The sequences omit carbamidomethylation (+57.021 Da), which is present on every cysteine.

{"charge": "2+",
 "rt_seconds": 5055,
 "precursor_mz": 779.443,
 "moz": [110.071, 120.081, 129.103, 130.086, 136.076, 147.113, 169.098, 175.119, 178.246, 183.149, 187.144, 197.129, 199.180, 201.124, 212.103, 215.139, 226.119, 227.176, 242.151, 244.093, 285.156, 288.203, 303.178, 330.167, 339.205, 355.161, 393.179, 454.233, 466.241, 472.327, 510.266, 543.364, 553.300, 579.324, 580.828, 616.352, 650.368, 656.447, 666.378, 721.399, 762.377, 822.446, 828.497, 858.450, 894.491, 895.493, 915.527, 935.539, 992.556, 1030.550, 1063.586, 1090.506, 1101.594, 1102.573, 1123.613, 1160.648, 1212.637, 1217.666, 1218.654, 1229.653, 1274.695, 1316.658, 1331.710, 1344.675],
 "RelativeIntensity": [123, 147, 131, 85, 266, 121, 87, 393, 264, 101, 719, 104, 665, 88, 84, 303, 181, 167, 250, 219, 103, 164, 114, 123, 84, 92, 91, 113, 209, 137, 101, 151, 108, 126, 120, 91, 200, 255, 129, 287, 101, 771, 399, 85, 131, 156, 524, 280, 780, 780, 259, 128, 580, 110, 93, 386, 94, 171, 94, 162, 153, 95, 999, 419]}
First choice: IIGGGPAGLTAALYGAR
Estimated confidence: 99%
Close rivals: none
PTMs: none
Chemical formula: C70H116N20O20
Theoretical neutral mass: 1556.8675 Da
Intensity explained: 55%
Bond coverage: 14 of 16
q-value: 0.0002
Neutral mass: 1556.871 Da
Order not shown by the fragments: G15-A16
What each peak is: Y immonium at 136.076; PA internal at 169.098; y1 at 175.119; LT-CO internal at 187.144; LT-H2O internal at 197.129; a2 at 199.180; GGP internal at 212.103; LT internal at 215.139; GPA internal at 226.119; b2 at 227.176; AGL internal at 242.151; IGGG internal at 285.156; y3 at 303.178; PAGL internal at 339.205; y4 at 466.241; y5 at 579.324; y12++ at 580.828; y6 at 650.368; y7 at 721.399; y8 at 822.446; y9 at 935.539; y10 at 992.556; y11 at 1063.586; y12 at 1160.648; y13 at 1217.666; y14 at 1274.695; y15 at 1331.710

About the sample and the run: Sample species: Moorella thermoacetica ATCC 39073. The proteins underwent trypsin digestion. Instrument used: Orbitrap Fusion Lumos. Fragmentation used: HCD.